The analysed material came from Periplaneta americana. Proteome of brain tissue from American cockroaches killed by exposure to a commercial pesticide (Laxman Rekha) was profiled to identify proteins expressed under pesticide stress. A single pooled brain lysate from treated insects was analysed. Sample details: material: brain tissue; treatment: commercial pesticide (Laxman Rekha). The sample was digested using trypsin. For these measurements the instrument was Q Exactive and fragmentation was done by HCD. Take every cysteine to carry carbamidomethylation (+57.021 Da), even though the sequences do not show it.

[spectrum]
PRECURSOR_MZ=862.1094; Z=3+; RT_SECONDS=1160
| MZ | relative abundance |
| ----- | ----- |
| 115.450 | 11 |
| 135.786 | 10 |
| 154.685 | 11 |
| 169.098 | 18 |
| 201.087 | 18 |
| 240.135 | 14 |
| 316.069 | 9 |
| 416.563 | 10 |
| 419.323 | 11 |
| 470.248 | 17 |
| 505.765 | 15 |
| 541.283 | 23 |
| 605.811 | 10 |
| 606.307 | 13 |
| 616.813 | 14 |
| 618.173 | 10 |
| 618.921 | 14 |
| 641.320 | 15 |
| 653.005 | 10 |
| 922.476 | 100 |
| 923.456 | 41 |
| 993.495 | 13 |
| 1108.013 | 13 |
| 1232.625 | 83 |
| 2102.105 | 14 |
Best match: K[Carbamyl]AKEEAPAAAAEAAPAAAPAPAAEPNR (0.30)
Precursor neutral mass: 2583.306 Da
Assignments:
y9: 922.476
y13: 1232.625
b11(2+): 541.283
EA internal: 201.087
AP internal: 169.098
b9(2+): 470.248
b10(2+): 505.765
b13(2+): 641.320
y13(2+): 616.813
APA internal: 240.135
y10: 993.495
b12(2+): 605.811